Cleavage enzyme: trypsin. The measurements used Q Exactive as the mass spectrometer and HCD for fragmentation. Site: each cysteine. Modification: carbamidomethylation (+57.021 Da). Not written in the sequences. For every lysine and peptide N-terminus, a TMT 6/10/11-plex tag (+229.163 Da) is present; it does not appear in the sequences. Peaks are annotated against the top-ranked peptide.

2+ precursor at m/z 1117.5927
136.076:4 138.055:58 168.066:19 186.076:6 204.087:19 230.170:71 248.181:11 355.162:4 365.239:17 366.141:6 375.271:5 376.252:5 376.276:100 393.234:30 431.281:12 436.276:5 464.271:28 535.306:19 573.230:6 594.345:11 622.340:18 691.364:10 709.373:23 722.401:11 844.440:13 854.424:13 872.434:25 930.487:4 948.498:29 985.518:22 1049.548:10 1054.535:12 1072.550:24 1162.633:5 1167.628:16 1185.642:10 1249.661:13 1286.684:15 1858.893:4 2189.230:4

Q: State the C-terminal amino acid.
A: Lysine (K)

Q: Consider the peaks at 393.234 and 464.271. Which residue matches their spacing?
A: Spacing 71.037 -> alanine (A), residue mass 71.037.

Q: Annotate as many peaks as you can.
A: 376.276 (y(1)); 594.345 (y(2)); 722.401 (y(3)); 948.498 (y(5)); 1049.548 (y(6)); 1162.633 (y(7)); 1249.661 (y(8)); 393.234 (b(1)); 464.271 (b(2)); 535.306 (b(3)); 622.340 (b(4)); 709.373 (b(5)); 872.434 (b(6)); 985.518 (b(7)); 1072.550 (b(8)); 1185.642 (b(9)); 1286.684 (b(10)); 1858.893 (b(14)); 930.487 (y(5)-18); 691.364 (b(5)-18); 854.424 (b(6)-18); 1054.535 (b(8)-18); 1167.628 (b(9)-18); 365.239 (a(1)); 436.276 (a(2)); 844.440 (a(6)); 355.162 (int. PEQ); 573.230 (int. PEQW(+31.99)); 136.076 (imm. Y); 230.170 (tag ion)

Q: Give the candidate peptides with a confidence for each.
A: YAASSYLSLTPEQW(+31.99)K
Est. probability: 90%